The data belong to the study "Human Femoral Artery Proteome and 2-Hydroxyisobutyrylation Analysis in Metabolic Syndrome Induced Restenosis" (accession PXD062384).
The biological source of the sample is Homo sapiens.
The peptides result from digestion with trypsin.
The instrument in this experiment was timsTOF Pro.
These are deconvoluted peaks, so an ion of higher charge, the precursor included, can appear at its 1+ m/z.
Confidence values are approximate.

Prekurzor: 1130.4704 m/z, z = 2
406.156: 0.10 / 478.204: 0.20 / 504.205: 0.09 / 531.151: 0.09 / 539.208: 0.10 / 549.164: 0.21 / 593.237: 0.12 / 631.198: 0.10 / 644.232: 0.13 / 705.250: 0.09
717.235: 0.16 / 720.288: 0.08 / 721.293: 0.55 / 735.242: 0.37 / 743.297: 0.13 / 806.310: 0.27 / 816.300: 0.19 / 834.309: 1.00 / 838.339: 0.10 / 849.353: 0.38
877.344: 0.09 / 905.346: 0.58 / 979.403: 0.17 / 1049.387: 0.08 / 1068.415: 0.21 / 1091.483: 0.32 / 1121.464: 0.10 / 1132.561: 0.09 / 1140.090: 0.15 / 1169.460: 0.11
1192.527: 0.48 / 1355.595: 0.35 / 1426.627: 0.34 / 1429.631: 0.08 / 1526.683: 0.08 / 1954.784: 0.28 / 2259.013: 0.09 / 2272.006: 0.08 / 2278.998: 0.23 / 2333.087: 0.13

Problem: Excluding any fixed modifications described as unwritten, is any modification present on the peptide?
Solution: Modified: yes (carbamidomethylation on C5).

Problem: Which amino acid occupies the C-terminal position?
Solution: Arginine (R)

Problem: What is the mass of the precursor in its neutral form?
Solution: Applying (m/z − 1.00728) × 2 yields 2258.926 Da.

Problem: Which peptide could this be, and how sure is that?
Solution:
- DSEGC[Carbamidomethyl]WVAYTLEQQDGMDR, very strong, 99%

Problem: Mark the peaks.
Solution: 478.204 -> y4 | 531.151 -> b5-H2O | 549.164 -> b5 | 593.237 -> y5 | 717.235 -> b6-H2O | 721.293 -> y6 | 735.242 -> b6 | 806.310 -> a7 | 816.300 -> b7-H2O | 834.309 -> b7 | 849.353 -> y7 | 905.346 -> b8 | 1068.415 -> b9 | 1091.483 -> y9 | 1121.464 -> parent-H2O²⁺ | 1169.460 -> b10 | 1192.527 -> y10 | 1355.595 -> y11 | 1426.627 -> y12

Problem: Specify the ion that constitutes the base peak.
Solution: The peak at m/z 834.309 comes from b7, that is, the first 7 residues (DSEGCWV), charge 1+.

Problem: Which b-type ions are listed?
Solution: b5, b6, b7, b8, b9 and b10.